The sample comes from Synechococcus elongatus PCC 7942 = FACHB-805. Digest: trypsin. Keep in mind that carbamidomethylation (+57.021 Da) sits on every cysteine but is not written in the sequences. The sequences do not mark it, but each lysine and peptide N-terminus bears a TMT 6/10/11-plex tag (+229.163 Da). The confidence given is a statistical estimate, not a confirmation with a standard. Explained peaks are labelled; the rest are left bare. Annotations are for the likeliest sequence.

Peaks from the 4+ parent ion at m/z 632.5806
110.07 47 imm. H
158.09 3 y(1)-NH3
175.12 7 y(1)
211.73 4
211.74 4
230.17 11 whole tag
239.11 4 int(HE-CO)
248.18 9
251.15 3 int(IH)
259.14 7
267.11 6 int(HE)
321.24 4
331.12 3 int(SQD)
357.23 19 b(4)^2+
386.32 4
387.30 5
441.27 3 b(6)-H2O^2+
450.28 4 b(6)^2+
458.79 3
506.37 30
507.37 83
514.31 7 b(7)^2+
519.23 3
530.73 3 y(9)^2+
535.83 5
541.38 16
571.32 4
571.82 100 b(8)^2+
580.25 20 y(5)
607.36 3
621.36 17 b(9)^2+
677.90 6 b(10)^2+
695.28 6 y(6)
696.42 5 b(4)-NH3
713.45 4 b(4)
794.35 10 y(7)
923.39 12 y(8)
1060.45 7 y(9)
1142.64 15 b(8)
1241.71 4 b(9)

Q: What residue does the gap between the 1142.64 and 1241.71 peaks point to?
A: Peak-to-peak difference 99.07; matches valine (V), residue mass 99.07.

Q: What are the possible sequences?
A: RLVDVSQDVIIHEVDCGTSR (prob. 0.99)

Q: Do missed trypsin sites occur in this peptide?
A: 1, located after R1.

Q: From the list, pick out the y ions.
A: y1, y5, y6, y7, y8 and y9.

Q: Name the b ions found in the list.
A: b4, b6, b7, b8, b9 and b10.

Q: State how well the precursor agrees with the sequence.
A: Theory gives m/z 632.5839; the error is then -5.2 ppm.